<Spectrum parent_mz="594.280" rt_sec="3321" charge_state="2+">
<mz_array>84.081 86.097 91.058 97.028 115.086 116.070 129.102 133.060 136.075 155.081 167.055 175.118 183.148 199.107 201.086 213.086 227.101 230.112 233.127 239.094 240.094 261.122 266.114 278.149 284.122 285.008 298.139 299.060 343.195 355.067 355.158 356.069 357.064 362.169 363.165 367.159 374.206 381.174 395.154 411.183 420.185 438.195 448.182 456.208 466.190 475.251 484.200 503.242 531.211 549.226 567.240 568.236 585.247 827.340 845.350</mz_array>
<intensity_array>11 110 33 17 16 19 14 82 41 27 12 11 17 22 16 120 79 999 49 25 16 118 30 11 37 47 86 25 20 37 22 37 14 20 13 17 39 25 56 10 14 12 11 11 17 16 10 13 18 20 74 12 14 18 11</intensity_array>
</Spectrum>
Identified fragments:
86.097 → immonium L/I
133.060 → y1
136.075 → immonium Y
155.081 → int. GP
199.107 → int. TP
201.086 → int. EA
213.086 → y2-17
227.101 → int. PE
230.112 → y2
233.127 → int. PY-28
261.122 → int. PY
266.114 → b3-18
284.122 → b3
298.139 → int. PEA
343.195 → y3
355.158 → int. GPEA
362.169 → int. TPY
374.206 → int. PYL
395.154 → b4-18
456.208 → a5
466.190 → b5-18
475.251 → int. TPYL
484.200 → b5
567.240 → b6-18
585.247 → b6
Sequence: EGPEATPYLPN (confident, 99%)
Theoretical neutral mass: 1186.5506 Da
Share of listed intensity explained: 79%
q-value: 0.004
Observed mass: 1186.545 Da
Cleavage: one end was not made by the enzyme
Residues whose order the peaks leave open: E1-P3, E4-A5, P7-Y8

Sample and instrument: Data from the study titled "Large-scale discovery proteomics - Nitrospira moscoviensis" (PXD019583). Biological source: Nitrospira moscoviensis. Recorded for this sample: run type: fraction series; strain: M-1; genome: NZ_CP011801.1; material: cells; medium: NOB mineral salts medium with nitrite; setting: membrane bioreactor, steady state; extract: soluble protein fraction, high pH reversed-phase fractionated; fraction: high pH fraction 2. Digest: trypsin. The instrument in this experiment was Q Exactive.